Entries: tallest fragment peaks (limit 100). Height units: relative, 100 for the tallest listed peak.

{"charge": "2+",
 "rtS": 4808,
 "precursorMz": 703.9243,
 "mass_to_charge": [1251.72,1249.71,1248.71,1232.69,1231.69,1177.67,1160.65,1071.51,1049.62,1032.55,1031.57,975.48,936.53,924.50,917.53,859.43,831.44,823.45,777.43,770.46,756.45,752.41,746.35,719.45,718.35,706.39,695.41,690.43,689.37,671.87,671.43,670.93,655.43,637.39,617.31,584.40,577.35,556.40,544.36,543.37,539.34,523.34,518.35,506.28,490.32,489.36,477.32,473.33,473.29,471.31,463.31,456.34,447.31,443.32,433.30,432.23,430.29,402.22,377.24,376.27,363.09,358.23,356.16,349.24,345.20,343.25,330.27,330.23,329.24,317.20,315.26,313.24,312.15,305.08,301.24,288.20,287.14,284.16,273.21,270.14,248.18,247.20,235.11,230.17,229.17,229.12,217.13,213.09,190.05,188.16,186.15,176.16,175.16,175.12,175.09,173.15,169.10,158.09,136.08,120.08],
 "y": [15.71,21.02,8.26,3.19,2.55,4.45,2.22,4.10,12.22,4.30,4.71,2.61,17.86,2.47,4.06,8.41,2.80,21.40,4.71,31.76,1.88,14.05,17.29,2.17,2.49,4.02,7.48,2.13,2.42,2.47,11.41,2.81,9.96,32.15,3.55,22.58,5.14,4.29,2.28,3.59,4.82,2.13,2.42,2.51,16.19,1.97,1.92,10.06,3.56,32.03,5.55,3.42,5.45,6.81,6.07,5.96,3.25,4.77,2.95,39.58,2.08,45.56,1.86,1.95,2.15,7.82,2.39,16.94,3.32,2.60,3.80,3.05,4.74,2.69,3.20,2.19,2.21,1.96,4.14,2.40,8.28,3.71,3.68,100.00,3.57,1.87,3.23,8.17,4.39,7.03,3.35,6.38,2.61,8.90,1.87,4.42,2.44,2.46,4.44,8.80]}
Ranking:
1) [TMT6plex]-QLLADFNK[TMT6plex]: almost certain, 99%
Mods: a TMT 6/10/11-plex tag on the N-terminus and a TMT 6/10/11-plex tag on K8
Formula: C59[13C]8H109N13[15N]2O17
Monoisotopic mass: 1405.8335 Da
Explained intensity: 56%
Backbone bonds with an ion: 7 of 7
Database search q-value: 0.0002
Measured neutral mass: 1405.834 Da
Peak identities:
120.08	F immonium
230.17	cleaved tag
330.23	a1
358.23	b1
376.27	y1
443.32	a2
471.31	b2
473.29	y2-NH3
490.32	y2
556.40	a3
584.40	b3
637.39	y3
655.43	b4
695.41	precursor-NH3++
752.41	y4
770.46	b5
823.45	y5
917.53	b6
936.53	y6
1031.57	b7
1049.62	y7

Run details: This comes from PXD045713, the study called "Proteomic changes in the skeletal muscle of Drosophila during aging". The biological material was derived from Drosophila melanogaster. Sample conditions: run type: fraction series; strain: w1118; material: thorax (skeletal muscle), male; mixed conditions: age 1 week and 8 weeks; fraction: 5. The proteins underwent trypsin digestion. Spectra from Orbitrap Fusion, fragmentation method HCD.